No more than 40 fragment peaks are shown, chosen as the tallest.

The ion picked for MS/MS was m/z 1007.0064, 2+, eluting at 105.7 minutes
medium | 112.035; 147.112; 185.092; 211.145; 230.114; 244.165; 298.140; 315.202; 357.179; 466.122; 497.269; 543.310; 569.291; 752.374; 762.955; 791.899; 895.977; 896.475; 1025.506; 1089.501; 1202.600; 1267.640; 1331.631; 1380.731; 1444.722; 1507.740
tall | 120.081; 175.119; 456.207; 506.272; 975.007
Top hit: TGPEAILELEHM[Oxidation]GLPFSR, fairly high
PTMs: oxidation on M12; Precursor error: -2.7 ppm; Share of listed intensity explained: 69%; Measured neutral mass: 2011.998 Da
Peak identities: 120.08 = immonium F; 175.12 = y1+; 211.15 = LP internal; 298.14 = PEA internal; 456.21 = b5+; 506.27 = y4+; 569.29 = b6+; 896.48 = y8-CH4SO+; 975.01 = parent-CH4SO++; 1089.50 = y9+; 1202.60 = y10+; 1267.64 = y11-CH4SO+; 1331.63 = y11+; 1380.73 = y12-CH4SO+; 1444.72 = y12+; 1507.74 = b14+

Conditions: Digestion enzyme: trypsin. The peptides were measured on Q Exactive HF.